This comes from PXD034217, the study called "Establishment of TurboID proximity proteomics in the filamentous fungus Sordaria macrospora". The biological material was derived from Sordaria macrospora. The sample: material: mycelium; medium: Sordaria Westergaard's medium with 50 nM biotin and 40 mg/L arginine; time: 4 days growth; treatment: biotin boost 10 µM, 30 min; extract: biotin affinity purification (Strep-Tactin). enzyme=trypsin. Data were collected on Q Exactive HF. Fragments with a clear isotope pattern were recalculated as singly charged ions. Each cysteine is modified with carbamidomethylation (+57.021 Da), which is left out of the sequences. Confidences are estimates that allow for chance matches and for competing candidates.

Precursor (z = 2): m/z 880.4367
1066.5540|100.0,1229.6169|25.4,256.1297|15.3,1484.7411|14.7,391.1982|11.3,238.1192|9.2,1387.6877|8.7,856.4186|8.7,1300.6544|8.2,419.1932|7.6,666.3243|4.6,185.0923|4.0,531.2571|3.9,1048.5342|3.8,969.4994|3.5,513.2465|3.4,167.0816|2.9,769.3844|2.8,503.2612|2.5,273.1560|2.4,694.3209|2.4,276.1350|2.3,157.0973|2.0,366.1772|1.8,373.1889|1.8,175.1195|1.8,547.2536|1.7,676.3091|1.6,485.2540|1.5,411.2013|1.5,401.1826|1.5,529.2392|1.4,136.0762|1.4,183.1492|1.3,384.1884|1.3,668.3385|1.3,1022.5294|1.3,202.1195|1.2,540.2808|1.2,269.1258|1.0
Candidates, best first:
  AGFPSAYPISTQTYTR, 0.99
PTMs: none | Precursor error: +0.7 ppm | Explained intensity: 89% | Bond coverage: 11 of 15 | From protein: Adenylosuccinate lyase (SMACR_05360, A0A8S8ZNG2) | Location: 209-224 | Protein's organism: Sordaria macrospora | Measured neutral mass: 1758.859 Da
Labelled peaks: [(175.1195, "y1"), (540.2808, "y4"), (668.3385, "y5"), (769.3844, "y6"), (856.4186, "y7"), (969.4994, "y8"), (485.2540, "y8 2+"), (1066.5540, "y9"), (1229.6169, "y10"), (1300.6544, "y11"), (1387.6877, "y12"), (1484.7411, "y13"), (276.1350, "b3"), (373.1889, "b4"), (531.2571, "b6"), (694.3209, "b7"), (513.2465, "b6-H2O"), (676.3091, "b7-H2O"), (503.2612, "a6"), (666.3243, "a7"), (157.0973, "int PS-CO"), (167.0816, "int PS-H2O"), (185.0923, "int PS"), (238.1192, "int PSA-H2O"), (256.1297, "int PSA"), (419.1932, "int PSAY"), (136.0762, "Y immonium")]